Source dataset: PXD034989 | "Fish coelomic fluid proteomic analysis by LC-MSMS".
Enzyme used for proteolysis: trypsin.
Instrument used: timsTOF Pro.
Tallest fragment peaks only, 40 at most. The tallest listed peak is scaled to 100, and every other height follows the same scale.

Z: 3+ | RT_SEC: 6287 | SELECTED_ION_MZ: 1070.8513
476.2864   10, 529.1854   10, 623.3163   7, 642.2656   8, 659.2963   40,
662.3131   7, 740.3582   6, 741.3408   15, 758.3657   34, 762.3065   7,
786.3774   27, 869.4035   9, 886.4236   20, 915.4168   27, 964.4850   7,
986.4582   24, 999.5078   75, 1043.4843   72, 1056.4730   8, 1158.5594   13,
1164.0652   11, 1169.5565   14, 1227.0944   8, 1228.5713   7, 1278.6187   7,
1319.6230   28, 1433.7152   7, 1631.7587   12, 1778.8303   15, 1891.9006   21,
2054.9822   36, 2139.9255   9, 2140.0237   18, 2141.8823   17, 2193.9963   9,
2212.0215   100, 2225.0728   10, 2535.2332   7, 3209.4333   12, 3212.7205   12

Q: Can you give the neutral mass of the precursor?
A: Neutral mass: 3209.532 Da; formula: (m/z − 1.00728) × 3.

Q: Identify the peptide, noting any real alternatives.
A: DSTQNLVQLPMTTDSFLYLGAEYM(ox)STIR
Match probability: 99%

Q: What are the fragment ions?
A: 476.2864 y4, 529.1854 b5-NH3, 623.3163 y5, 642.2656 b6-NH3, 659.2963 b6, 740.3582 b7-H2O, 741.3408 b7-NH3, 758.3657 b7, 786.3774 y6, 869.4035 b8-NH3, 886.4236 b8, 915.4168 y7, 986.4582 y8, 999.5078 b9, 1043.4843 y9, 1227.0944 y21++, 1319.6230 y11, 1631.7587 b15, 1778.8303 b16, 1891.9006 b17, 2054.9822 b18, 2193.9963 y19-H2O, 2212.0215 y19, 2225.0728 b20, 2535.2332 y22-NH3